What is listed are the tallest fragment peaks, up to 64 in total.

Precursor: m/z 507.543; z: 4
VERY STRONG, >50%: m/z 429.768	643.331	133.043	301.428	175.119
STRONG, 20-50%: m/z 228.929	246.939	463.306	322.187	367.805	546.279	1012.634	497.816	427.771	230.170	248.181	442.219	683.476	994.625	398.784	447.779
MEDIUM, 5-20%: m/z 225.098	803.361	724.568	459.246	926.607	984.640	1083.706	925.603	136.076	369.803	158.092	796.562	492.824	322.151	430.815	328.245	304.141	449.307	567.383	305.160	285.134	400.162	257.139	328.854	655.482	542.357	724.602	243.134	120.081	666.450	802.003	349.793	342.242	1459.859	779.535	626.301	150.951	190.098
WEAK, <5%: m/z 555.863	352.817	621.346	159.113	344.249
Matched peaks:
175.119,y1
322.187,y2
459.246,y3
546.279,y4
643.331,y5
803.361,y6
683.476,b4
342.242,b4(2+)
796.562,b5
398.784,b5(2+)
925.603,b6
463.306,b6(2+)
1012.634,b7
158.092,y1-NH3
305.160,y2-NH3
442.219,y3-NH3
626.301,y5-NH3
567.383,b3-NH3
666.450,b4-NH3
779.535,b5-NH3
994.625,b7-H2O
497.816,b7-H2O(2+)
655.482,a4
984.640,a7
225.098,int. SH
243.134,int. IE
257.139,int. HF-CO
285.134,int. HF
304.141,int. PSH-H2O
322.151,int. PSH
120.081,imm. F
133.043,imm. C(cam)
230.170,tag ion
Possible identities:
* (+229.16)-RVVVIESVLC(+57.02)PSHFR (99%)
Modified residues: a TMT 6/10/11-plex tag on the N-terminus and carbamidomethylation on C10
Matched intensity: 56%
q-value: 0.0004
Protein: Actin-related protein 10 (Actr10, Q9QZB7)
Protein's organism: Mus musculus
Order taken from the database: R1-V4, V8-L9

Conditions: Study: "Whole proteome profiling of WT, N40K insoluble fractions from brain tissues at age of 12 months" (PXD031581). This one is from Mus musculus. Recorded for this sample: run type: fraction series; material: hippocampus; time: 12 months of age; extract: RIPA-insoluble fraction (8 M urea, 2% SDS); tmt mix: wild type and N40K transgenic; fraction: 29. Protease: trypsin. Peptides were fragmented with HCD and the spectra were recorded on Q Exactive HF.